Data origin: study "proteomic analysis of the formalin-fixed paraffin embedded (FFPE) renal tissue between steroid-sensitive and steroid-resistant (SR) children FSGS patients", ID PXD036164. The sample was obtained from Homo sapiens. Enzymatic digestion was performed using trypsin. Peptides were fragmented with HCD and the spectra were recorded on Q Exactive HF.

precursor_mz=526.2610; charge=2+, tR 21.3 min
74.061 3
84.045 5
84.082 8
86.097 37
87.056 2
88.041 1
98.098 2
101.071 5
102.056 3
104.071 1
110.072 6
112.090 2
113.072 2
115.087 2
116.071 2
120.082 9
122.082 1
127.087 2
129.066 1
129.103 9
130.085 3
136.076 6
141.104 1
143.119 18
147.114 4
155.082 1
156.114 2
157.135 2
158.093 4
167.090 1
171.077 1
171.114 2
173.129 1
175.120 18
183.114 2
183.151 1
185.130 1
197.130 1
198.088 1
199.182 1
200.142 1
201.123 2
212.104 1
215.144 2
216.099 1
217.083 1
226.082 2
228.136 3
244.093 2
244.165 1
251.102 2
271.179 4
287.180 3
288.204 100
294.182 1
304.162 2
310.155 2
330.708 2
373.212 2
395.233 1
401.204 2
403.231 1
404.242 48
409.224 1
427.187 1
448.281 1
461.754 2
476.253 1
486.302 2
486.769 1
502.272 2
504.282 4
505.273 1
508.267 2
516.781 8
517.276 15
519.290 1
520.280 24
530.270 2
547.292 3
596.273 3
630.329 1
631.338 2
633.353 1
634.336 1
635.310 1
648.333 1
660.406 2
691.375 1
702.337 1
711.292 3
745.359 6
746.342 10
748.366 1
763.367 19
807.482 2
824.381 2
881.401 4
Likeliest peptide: [+57.0215]-LGLDYEER
ID confidence: more likely than not
Marked peaks:
imm E-H2O	84.045
imm L/I	86.097
imm D	88.041
imm E	102.056
imm Y	136.076
a(1)	143.119
y(1)-NH3	158.093
b(1)	171.114
y(1)	175.120
a(2)	200.142
b(2)	228.136
y(2)	304.162
y(4)	596.273
y(5)	711.292
b(6)	748.366
y(6)	824.381
y(7)	881.401